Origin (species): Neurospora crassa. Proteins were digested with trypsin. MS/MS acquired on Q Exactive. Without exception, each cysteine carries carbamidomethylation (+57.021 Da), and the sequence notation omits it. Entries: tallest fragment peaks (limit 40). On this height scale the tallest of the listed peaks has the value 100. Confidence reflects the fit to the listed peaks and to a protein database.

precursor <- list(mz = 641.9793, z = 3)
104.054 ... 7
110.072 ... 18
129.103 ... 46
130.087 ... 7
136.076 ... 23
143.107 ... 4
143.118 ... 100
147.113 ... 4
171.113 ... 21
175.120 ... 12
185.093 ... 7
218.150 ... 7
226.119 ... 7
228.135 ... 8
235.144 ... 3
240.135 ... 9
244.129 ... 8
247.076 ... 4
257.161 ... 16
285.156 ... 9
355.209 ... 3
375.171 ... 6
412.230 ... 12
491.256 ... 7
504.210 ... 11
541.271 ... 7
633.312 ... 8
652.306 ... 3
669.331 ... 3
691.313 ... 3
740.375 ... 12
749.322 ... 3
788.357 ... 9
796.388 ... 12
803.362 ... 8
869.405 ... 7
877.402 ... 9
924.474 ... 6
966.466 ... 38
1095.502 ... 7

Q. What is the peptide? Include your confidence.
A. GLGGGIMDKEPEAQEGHAK, 99%

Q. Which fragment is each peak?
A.
Imm-M	104.054
Imm-H	110.072
y1-H2O	129.103
y1-NH3	130.087
a2	143.118
y1	147.113
b2	171.113
y2	218.150
b3	228.135
int(DK)	244.129
int(MD)	247.076
a4	257.161
b4	285.156
y3	355.209
int(MDK)	375.171
y4	412.230
int(MDKE)	504.210
y5	541.271
y6-NH3	652.306
y6	669.331
y7	740.375
y8	869.405
y9	966.466
y10	1095.502

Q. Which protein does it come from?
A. N amino acid transport system protein (mtr, P38680), residues 31 to 49.

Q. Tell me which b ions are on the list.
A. b2, b3 and b4.

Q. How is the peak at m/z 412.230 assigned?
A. What appears at m/z 412.230 is y4, namely the last 4 residues (GHAK), charge 1+.